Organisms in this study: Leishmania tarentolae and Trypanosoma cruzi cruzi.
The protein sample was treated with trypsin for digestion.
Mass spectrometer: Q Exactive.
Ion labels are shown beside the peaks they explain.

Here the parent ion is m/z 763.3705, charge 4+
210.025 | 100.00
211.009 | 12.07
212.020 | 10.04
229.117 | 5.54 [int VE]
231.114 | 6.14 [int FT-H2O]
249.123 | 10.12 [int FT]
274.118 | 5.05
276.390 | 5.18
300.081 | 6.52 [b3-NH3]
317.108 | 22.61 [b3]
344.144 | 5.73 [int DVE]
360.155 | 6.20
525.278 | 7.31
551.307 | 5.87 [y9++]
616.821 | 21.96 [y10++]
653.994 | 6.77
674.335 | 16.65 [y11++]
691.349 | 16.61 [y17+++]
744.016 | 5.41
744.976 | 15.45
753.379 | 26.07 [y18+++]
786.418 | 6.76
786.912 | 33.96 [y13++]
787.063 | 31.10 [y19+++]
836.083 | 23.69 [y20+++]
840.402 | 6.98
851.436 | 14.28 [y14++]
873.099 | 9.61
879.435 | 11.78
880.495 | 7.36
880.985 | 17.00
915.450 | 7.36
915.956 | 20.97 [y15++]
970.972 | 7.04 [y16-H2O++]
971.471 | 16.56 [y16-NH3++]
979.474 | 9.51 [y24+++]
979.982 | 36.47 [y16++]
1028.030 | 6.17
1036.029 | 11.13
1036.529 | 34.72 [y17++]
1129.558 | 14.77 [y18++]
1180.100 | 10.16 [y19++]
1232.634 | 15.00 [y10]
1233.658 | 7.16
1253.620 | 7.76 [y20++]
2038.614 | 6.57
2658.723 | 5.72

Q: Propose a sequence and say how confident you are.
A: NSDVEFTWLQEEPKN[Deamidated]MGPWAYVRPR
Confidence: 99%
Competing matches: nothing close

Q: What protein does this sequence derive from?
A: Transketolase-like pyrimidine-binding domain-containing protein (ECC02_003655, A0A7J6YAD1, Trypanosoma cruzi), residues 934 to 958; number of other genes with the same peptide: 2.

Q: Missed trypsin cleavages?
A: 1 (after K14).